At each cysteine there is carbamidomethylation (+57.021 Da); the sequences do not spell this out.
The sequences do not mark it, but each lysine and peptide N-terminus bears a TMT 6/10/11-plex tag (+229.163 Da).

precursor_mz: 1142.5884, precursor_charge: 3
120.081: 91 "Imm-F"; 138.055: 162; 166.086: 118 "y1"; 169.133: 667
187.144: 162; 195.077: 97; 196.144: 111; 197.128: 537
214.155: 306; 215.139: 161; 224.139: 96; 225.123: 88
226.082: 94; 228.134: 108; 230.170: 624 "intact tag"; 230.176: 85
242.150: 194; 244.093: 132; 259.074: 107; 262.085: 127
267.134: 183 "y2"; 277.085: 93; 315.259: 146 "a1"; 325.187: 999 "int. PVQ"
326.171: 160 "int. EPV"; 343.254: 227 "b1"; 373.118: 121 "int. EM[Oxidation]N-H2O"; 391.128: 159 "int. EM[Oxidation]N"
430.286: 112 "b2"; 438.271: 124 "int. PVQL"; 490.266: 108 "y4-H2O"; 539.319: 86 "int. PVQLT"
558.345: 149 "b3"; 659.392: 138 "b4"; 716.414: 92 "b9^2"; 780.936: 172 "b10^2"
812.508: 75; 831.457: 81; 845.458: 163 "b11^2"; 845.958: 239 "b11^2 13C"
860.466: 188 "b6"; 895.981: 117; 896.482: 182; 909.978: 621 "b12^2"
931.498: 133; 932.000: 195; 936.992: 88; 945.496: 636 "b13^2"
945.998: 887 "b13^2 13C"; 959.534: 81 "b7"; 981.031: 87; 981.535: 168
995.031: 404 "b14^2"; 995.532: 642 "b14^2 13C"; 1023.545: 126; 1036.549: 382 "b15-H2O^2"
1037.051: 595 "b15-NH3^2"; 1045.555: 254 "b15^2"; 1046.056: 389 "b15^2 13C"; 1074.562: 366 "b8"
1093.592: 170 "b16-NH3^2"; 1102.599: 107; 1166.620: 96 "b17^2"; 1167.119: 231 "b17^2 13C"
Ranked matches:
1. LSQTSNVDKEEEAVTIEM[Oxidation]NEPVQLTF (prob. 98%)
Formula: C142[13C]8H243N33[15N]2O53S
Matched intensity: 68%
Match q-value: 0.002
From protein: Proliferating cell nuclear antigen (PCNA, P12004)
Position in protein: 182-207
Species: Homo sapiens
Observed mass: 3424.743 Da
Peptide ends: one end was not made by the enzyme

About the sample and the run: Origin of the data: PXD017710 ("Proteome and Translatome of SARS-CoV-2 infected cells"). The biological source of the sample is Homo sapiens. Conditions of this sample: run type: fraction series; material: cells; fraction: 3. The digest was prepared with trypsin. Instrument: Q Exactive HF; fragmentation: HCD.